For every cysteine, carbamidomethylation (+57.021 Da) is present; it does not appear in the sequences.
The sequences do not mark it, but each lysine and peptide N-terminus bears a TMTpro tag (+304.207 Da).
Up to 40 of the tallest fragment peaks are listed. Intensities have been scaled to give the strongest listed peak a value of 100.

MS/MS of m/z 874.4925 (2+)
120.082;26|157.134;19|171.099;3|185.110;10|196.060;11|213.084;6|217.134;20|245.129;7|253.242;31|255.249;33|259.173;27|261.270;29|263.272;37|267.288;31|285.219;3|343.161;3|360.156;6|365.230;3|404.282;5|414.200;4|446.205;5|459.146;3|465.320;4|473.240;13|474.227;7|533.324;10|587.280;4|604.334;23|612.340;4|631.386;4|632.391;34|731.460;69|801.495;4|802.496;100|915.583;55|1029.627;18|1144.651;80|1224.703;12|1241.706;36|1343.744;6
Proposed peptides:
- VEVVAINDPFIDL - 0.99
Molecular formula: C75[13C]7H131N15[15N]2O24
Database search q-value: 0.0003
Precursor neutral mass: 1746.970 Da
Termini: one end was not made by the enzyme
Fragment annotation: imm(F) (120.082); PF-CO internal (217.134); PF internal (245.129); IND internal (343.161); DPF internal (360.156); b1 (404.282); AIND internal (414.200); DPFI internal (473.240); b2 (533.324); y5 (604.334); b3 (632.391); b4 (731.460); b5 (802.496); b6 (915.583); b7 (1029.627); b8 (1144.651); b9 (1241.706)

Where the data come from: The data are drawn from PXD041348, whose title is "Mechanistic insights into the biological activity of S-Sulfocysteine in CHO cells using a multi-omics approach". The biological source of the sample is Cricetulus griseus. Experimental condition: run type: fraction series; strain: CHO-K1 GS; material: cells; extract: tryptic peptides, high pH reversed-phase fraction; fraction: fraction 2. The proteins underwent trypsin digestion. Instrument = timsTOF Pro.